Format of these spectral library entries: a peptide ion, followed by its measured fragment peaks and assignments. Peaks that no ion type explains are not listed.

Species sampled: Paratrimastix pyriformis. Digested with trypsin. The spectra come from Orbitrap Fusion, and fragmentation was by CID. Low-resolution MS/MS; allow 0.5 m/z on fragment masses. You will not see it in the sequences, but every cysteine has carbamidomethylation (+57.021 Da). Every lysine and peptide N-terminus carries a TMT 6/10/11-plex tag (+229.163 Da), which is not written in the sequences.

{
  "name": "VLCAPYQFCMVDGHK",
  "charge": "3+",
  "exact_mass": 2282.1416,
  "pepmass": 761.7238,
  "peaks": [[285.8,0.14,"y_3^2+"],[376.3,0.44,"y_1"],[458.3,0.14,"y_6^2+"],[467.4,0.15,"b_6^2+"],[513.3,0.21,"y_2"],[531.4,0.15,"b_7^2+"],[570.3,0.56,"y_3"],[571.3,0.14,"y_3 isotope"],[602.3,0.17,"b_3"],[605.0,0.59,"b_8^2+"],[611.9,0.27,"y_8^2+"],[673.3,1.00,"b_4"],[674.4,0.29,"b_4 isotope"],[685.3,0.74,"y_4"],[686.3,0.18,"y_4 isotope"],[750.3,0.11,"b_10^2+"],[756.1,0.18,"parent-H2O^3+"],[784.4,0.32,"y_5"],[806.0,0.25,"y_11^2+"],[915.5,0.24,"y_6"],[933.4,0.23,"b_6"],[934.3,0.13,"b_6 isotope"],[954.7,0.28,"b_14^2+"],[1061.6,0.37,"b_7"],[1062.5,0.24,"b_7 isotope"],[1075.4,0.15,"y_7"],[1208.7,0.20,"b_8"]]
}
Probability: 99%

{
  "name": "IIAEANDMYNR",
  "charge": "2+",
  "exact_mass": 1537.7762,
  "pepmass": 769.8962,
  "peaks": [[272.2,0.03,"y_2-NH3"],[315.3,0.14,"a_1"],[343.3,0.31,"b_1"],[428.4,0.03,"a_2"],[452.2,0.03,"y_3"],[456.3,0.24,"b_2"],[527.3,0.16,"b_3"],[566.2,0.06,"y_4-NH3"],[583.2,1.00,"y_4"],[584.3,0.05,"y_4 isotope"],[628.4,0.04,"a_4"],[656.4,0.34,"b_4"],[698.2,0.04,"y_5"],[727.4,0.12,"b_5"],[761.3,0.53,"parent-H2O^2+"],[812.2,0.07,"y_6"],[841.6,0.07,"b_6"],[883.4,0.28,"y_7"],[939.6,0.03,"b_7-NH3"],[956.6,0.96,"b_7"],[1012.4,0.17,"y_8"],[1083.6,0.47,"y_9"],[1087.8,0.17,"b_8"],[1179.5,0.03,"y_10-NH3"],[1196.8,0.71,"y_10"],[1250.7,0.08,"b_9"],[1364.8,0.08,"b_10"]]
}
Probability: 99%

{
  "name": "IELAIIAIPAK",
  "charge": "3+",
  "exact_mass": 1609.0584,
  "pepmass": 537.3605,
  "peaks": [[272.8,0.15,"y_3^2+"],[329.3,0.02,"y_4^2+"],[442.0,0.12,"b_6^2+"],[447.3,0.03,"y_2"],[477.5,1.00,"b_7^2+"],[544.3,0.45,"y_3"],[545.3,0.10,"y_3 isotope"],[657.4,0.02,"y_4"],[769.5,0.03,"b_5"],[882.5,0.01,"b_6"],[953.6,0.11,"b_7"],[954.7,0.06,"y_7"],[1066.8,0.04,"b_8"],[1067.7,0.02,"b_8 isotope"]]
}
Probability: 99%